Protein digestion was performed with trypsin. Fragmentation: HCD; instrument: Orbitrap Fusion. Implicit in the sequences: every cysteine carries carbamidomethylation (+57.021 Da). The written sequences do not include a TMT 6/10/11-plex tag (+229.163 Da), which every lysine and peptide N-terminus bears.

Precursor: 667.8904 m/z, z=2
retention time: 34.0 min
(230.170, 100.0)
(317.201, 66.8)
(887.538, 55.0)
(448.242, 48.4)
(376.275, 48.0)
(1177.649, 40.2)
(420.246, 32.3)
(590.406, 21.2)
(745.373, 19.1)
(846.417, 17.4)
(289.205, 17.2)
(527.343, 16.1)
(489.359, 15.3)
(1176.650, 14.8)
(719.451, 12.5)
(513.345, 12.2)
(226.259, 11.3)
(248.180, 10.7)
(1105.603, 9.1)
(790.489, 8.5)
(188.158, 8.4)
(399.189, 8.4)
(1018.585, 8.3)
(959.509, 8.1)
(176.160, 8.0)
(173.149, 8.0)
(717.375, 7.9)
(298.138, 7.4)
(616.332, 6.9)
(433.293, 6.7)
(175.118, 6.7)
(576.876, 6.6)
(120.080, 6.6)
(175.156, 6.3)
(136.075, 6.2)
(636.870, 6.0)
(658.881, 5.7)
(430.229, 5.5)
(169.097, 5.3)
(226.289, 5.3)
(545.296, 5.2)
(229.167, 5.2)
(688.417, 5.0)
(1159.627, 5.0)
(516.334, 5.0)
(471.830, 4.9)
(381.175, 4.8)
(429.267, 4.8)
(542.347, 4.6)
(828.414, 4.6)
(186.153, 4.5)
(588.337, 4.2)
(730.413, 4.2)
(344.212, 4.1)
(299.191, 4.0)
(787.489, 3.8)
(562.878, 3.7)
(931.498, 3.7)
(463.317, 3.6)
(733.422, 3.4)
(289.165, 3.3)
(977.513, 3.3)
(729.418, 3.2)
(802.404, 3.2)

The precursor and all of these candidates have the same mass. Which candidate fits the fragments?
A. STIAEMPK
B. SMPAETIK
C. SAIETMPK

Candidate B, SMPAETIK. b and y ions with a match: 5 for A, 14 for B and 4 for C.

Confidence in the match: confident, 99%
Identified fragments: internal PA = 169.097, cleaved tag = 230.170, a1+ = 289.205, internal PAE = 298.138, b1+ = 317.201, y1+ = 376.275, internal PAET = 399.189, a2+ = 420.246, b2-H2O+ = 430.229, b2+ = 448.242, y2+ = 489.359, b3+ = 545.296, a4+ = 588.337, y3+ = 590.406, b4+ = 616.332, precursor-H2O++ = 658.881, a5+ = 717.375, y4+ = 719.451, b5+ = 745.373, y5+ = 790.489, b6-H2O+ = 828.414, b6+ = 846.417, y6+ = 887.538, b7+ = 959.509, y7+ = 1018.585